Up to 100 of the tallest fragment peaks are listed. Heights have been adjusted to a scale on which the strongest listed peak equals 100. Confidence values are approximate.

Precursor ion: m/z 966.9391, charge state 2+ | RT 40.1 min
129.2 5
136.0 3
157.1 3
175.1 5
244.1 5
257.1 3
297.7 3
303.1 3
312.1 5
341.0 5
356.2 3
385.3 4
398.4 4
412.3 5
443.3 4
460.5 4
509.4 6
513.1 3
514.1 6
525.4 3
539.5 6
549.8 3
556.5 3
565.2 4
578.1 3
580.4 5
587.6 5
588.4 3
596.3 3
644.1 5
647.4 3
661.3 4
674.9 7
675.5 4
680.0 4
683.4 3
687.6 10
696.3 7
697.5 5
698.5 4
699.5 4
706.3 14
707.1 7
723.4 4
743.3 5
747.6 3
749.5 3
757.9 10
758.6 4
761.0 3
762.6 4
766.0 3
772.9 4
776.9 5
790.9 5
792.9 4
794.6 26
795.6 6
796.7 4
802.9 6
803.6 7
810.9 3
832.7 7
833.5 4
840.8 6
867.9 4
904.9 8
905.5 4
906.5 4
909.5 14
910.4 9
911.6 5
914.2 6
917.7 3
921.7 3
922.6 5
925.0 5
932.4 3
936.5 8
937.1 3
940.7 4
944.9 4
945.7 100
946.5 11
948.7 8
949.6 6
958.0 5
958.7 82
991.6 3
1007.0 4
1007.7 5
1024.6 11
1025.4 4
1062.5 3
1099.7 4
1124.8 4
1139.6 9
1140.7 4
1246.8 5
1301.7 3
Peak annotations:
794.6: y7
706.3: y12 2+
1139.6: b9
385.3: y4-NH3
909.5: b7 or y8
1024.6: y9 or b8
795.6: y7 iso1
1140.7: b9 iso1
Potential peptides:
1) [+43.0058]-YQTSRTEDDYTQAGVR (low)
Observed mass: 1931.864 Da

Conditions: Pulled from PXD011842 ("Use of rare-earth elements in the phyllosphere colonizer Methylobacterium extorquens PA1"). The sample was sourced from Methylorubrum extorquens PA1. Experimental condition: strain: PA1; material: bacterial cells. Proteins were subjected to digestion with trypsin. The measurements used Orbitrap Fusion as the mass spectrometer and HCD for fragmentation. Fragment tolerance: 0.5 m/z.